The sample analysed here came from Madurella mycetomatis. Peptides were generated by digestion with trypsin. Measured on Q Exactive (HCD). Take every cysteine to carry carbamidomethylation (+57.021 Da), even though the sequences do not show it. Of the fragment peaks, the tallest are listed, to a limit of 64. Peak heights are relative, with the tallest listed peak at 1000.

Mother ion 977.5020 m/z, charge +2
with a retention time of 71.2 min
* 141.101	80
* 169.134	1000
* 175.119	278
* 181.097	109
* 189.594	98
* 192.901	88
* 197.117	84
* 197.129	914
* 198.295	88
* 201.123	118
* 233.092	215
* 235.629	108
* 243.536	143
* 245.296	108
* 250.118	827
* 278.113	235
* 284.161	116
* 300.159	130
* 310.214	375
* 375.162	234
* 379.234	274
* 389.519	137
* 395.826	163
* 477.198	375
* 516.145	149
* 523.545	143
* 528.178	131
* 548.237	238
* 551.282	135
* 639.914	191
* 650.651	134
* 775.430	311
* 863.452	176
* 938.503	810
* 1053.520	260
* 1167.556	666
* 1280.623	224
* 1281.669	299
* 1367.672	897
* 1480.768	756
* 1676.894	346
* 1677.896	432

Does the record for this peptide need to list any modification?
Negative.

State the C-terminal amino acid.
Residue: arginine (R).

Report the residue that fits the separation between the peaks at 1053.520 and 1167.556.
The peaks are 114.036 apart, matching asparagine (N) with residue mass 114.043.

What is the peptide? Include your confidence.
{"NYPVISINDYTSVIAER": "99%"}

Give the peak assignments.
175.12 [y1], 775.43 [y7], 938.50 [y8], 1053.52 [y9], 1167.56 [y10], 1480.77 [y13], 1676.89 [y15], 278.11 [b2], 375.16 [b3], 1280.62 [b11], 1367.67 [b12], 250.12 [a2], 169.13 [int(PV-CO)], 197.13 [int(PV)], 201.12 [int(IS)], 310.21 [int(PVI)], 1677.90 [y15 iso1]

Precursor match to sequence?
Error +2.6 ppm vs. calculated m/z 977.4995.

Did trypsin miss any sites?
Zero.

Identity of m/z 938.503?
m/z 938.503 is identified as y8, representing the last 8 residues (YTSVIAER), charge 1+.

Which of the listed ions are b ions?
b2, b3, b11 and b12.